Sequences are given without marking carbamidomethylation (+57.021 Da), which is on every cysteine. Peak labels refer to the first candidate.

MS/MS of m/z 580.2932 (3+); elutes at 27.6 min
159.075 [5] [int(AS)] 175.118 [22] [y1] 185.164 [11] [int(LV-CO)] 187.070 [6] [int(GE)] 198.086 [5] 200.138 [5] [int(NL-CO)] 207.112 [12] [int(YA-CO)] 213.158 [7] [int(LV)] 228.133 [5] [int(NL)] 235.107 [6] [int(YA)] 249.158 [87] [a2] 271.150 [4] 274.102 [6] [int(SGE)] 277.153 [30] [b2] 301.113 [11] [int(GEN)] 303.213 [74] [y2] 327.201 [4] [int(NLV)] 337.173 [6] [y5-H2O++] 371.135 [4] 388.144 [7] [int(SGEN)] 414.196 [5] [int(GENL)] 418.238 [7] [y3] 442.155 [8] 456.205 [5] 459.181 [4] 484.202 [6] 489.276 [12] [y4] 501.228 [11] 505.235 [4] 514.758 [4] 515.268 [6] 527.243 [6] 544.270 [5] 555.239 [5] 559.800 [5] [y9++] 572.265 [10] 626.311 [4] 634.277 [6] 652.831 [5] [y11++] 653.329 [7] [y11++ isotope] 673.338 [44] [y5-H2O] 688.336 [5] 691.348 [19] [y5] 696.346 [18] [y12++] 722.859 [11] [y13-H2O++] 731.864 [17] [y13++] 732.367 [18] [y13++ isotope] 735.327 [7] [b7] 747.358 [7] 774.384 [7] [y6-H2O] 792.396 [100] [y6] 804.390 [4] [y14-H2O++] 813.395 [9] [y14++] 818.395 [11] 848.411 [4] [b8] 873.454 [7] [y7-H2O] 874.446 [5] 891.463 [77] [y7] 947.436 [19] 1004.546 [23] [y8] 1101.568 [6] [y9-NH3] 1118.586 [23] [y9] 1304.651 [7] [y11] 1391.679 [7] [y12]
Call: IYASGENLVTW[Oxidation]ADKR
Confidence in the match: 90%
Elemental formula: C77H119N21O25
Calculated monoisotopic mass: 1737.8686 Da
Mass error: -6.2 ppm
Explained intensity: 84%
Bonds covered: 13 of 14
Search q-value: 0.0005
Organism: Flavobacterium johnsoniae
Order not shown by the fragments: G5-E6

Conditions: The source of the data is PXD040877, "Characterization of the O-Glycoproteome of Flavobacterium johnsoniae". Organism of origin: Flavobacterium johnsoniae UW101. Recorded for this sample: strain: UW101; material: soluble fraction; extract: SDS-PAGE gel bands, trypsin digest. Digestion of the proteins employed trypsin. These spectra were measured on Orbitrap Fusion Lumos.